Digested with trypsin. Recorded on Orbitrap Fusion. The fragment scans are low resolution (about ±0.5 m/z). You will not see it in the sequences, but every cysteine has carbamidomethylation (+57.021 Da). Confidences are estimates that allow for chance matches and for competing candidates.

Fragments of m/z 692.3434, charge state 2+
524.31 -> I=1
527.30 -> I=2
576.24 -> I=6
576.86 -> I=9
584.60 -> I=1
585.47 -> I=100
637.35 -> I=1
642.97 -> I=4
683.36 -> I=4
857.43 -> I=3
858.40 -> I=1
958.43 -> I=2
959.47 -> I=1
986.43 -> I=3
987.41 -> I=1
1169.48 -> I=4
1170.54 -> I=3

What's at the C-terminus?
K, that is, lysine.

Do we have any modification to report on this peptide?
Nope.

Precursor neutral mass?
1382.672 Da, where the mass equals 2 times (m/z − 1.00728).

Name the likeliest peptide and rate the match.
1) VDPNTGYIDYVK - 99%

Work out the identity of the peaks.
524.31 -> y4, 527.30 -> b5, 576.24 -> y10-H2O 2+, 585.47 -> y10 2+, 637.35 -> y5, 642.97 -> y11 2+, 683.36 -> p-H2O 2+, 857.43 -> y7, 858.40 -> y7 isotope, 1169.48 -> y10, 1170.54 -> y10 isotope